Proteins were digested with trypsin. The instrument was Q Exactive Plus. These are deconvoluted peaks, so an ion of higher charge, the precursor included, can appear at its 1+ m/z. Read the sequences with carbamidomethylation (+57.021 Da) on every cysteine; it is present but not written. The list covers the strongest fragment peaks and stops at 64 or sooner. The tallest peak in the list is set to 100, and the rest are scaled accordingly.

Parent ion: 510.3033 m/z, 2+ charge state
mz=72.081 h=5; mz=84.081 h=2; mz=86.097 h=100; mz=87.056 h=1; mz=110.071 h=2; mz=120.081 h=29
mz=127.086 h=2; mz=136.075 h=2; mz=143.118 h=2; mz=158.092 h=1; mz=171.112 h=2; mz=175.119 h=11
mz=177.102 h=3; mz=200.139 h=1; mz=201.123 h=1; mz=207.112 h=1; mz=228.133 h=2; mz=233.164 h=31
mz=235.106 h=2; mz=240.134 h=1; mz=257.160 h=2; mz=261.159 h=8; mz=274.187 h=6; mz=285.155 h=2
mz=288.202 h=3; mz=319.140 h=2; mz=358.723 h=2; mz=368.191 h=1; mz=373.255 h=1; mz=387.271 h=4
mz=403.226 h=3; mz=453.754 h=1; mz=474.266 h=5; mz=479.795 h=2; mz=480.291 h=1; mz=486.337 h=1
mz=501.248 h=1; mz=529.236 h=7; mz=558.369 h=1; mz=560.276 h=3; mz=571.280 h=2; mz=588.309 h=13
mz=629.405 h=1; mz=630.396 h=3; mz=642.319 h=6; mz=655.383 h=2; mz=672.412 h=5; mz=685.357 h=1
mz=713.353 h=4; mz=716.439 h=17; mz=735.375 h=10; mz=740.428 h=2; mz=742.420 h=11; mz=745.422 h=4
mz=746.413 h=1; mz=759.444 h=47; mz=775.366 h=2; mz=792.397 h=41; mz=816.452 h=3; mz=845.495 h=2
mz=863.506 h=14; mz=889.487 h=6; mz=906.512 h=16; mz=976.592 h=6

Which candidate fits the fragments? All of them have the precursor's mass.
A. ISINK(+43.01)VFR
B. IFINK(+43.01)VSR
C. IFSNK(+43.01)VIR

C
The number of matched b and y ions is 5 for A, 6 for B and 10 for C.

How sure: 90%
Identified fragments:
| m/z | ion |
|---|---|
| 72.081 | V immonium |
| 86.097 | L/I immonium |
| 87.056 | N immonium |
| 120.081 | F immonium |
| 158.092 | y1-NH3 |
| 175.119 | y1 |
| 207.112 | int FS-CO |
| 233.164 | a2 |
| 235.106 | int FS |
| 261.159 | b2 |
| 288.202 | y2 |
| 387.271 | y3 |
| 453.754 | y7++ |
| 558.369 | y4 |
| 655.383 | y5-NH3 |
| 672.412 | y5 |
| 742.420 | y6-NH3 |
| 759.444 | y6 |
| 845.495 | b7 |
| 889.487 | y7-NH3 |
| 906.512 | y7 |